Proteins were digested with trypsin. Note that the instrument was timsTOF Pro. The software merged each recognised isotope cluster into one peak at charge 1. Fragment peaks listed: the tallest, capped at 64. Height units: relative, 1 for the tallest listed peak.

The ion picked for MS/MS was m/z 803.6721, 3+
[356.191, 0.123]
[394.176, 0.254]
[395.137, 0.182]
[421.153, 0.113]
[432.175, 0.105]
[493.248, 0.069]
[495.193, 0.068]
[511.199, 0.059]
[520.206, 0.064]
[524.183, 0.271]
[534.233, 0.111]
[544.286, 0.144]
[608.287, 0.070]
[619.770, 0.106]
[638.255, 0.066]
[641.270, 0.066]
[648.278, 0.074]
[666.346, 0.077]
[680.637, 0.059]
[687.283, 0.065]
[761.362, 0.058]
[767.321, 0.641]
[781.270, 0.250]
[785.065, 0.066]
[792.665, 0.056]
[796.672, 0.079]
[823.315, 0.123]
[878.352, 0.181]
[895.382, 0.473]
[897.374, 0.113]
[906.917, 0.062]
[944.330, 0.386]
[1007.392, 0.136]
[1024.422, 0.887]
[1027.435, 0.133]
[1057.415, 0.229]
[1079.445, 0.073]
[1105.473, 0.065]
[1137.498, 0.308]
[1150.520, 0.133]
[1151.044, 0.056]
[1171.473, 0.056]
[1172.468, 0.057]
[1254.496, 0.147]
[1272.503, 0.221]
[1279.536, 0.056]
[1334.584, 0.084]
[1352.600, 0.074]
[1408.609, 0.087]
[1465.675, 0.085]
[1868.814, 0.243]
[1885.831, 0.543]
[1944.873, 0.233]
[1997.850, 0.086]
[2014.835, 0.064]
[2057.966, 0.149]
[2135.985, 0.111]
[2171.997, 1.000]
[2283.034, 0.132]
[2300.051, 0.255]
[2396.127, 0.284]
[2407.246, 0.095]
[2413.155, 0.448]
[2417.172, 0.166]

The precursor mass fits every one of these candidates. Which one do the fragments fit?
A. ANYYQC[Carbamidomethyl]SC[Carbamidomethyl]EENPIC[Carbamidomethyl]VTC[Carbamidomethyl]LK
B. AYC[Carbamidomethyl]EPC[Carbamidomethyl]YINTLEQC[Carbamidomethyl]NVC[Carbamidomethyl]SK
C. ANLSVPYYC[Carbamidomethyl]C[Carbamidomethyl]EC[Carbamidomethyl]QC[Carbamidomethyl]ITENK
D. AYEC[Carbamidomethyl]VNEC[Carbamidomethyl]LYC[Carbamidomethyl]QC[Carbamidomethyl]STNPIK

B fits best. b and y ion matches: 0 for A, 18 for B, 0 for C and 2 for D.

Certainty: 99%
Fragment matches: 394.176 y3; 493.248 y4; 767.321 y6; 895.382 y7; 1024.422 y8; 1137.498 y9; 619.770 y10^2+; 1352.600 y11; 1465.675 y12; 1885.831 y15; 2014.835 y16; 395.137 b3; 524.183 b4; 781.270 b6; 944.330 b7; 1057.415 b8; 1171.473 b9; 1272.503 b10; 878.352 y7-17; 1007.392 y8-17; 1334.584 y11-18; 1868.814 y15-17; 1079.445 y17-17^2+; 1254.496 b10-18; 1997.850 b16-18; 421.153 int. PC[Carbamidomethyl]Y; 648.278 int. PC[Carbamidomethyl]YIN; 1172.468 b9 iso1